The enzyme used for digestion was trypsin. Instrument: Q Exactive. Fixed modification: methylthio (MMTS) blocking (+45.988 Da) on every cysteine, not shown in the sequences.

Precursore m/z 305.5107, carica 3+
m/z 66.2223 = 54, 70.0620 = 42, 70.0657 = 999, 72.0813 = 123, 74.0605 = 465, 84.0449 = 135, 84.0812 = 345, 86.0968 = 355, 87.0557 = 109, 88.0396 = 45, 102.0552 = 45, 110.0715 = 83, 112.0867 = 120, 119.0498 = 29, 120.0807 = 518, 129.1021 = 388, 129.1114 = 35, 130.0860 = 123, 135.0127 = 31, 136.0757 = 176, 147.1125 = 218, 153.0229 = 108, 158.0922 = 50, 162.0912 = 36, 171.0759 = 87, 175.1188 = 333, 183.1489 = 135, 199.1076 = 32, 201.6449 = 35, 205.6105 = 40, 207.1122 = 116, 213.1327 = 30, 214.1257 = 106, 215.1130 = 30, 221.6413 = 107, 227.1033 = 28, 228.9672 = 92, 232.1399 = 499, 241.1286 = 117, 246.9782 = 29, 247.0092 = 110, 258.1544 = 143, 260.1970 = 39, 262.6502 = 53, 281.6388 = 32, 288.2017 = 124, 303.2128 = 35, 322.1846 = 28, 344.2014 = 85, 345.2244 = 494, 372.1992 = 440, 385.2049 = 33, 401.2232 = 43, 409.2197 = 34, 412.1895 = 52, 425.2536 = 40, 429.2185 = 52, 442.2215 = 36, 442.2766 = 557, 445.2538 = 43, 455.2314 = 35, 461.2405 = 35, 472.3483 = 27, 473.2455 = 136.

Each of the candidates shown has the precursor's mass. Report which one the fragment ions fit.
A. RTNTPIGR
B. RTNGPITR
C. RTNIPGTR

RTNTPIGR, listed as A. How many b and y ions match? 8 for A, 5 for B and 3 for C.

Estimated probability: 0.99
Peaks accounted for: 70.0657 [P immonium] | 442.2766 [y4] | 232.1399 [y2] | 345.2244 [y3] | 74.0605 [T immonium] | 372.1992 [b3] | 86.0968 [L/I immonium] | 175.1188 [y1] | 258.1544 [b2] | 473.2455 [b4] | 112.0867 [R-17 immonium] | 241.1286 [b2-17] | 87.0557 [N immonium] | 221.6413 [y4^2+] | 344.2014 [a3] | 158.0922 [y1-17] | 445.2538 [a4] | 425.2536 [y4-17] | 129.1114 [a1] | 455.2314 [b4-18] | 199.1076 [internal TP] | 215.1130 [y2-17]